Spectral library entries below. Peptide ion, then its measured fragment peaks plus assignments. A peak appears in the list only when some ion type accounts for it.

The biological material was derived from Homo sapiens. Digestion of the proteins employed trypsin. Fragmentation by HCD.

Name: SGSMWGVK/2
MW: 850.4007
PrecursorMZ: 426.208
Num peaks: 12
129.101 100 y1-H2O
130.085 20 y1-NH3
145.060 28 b2
147.112 33 y1
159.091 21 immonium W
232.092 12 b3
303.202 27 y3
373.685 10 y7-H2O++
489.283 39 y4
620.323 16 y5
707.357 27 y6
764.378 20 y7
Reliability: secure